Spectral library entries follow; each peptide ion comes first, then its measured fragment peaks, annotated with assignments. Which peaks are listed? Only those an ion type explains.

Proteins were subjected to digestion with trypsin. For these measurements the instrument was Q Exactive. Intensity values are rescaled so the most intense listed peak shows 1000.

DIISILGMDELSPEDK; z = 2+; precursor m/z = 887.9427
129.102 = 701 y1-H2O
130.086 = 154 y1-NH3
147.113 = 270 y1
201.123 = 942 a2
227.102 = 115 internal PE
229.118 = 863 b2
262.140 = 243 y2
314.209 = 112 a3
342.206 = 172 b3
411.223 = 1000 b4-H2O
429.231 = 357 b4
488.234 = 812 y4
524.312 = 384 b5-H2O
575.268 = 383 y5
1063.460 = 204 y9
1120.490 = 937 y10
1233.585 = 518 y11
1329.603 = 158 y12-NH3
1433.693 = 163 y13
1434.701 = 234 y13 isotope
Match probability: 99%

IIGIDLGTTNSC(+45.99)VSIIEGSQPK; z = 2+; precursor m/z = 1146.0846
171.113 = 143 internal IG
199.181 = 493 a2
201.123 = 253 internal SI
227.176 = 504 b2
229.119 = 167 internal ID
244.165 = 528 y2
284.196 = 605 b3
399.225 = 411 internal IGID
459.254 = 170 y4
512.309 = 502 b5
516.278 = 391 y5
645.319 = 539 y6
758.406 = 401 y7
958.518 = 560 y9
1206.599 = 230 y11
1293.610 = 399 y12
1407.672 = 517 y13
1508.699 = 456 y14
1609.762 = 448 y15
1666.796 = 1000 y16
1779.869 = 375 y17
1894.891 = 490 y18
Match probability: 99%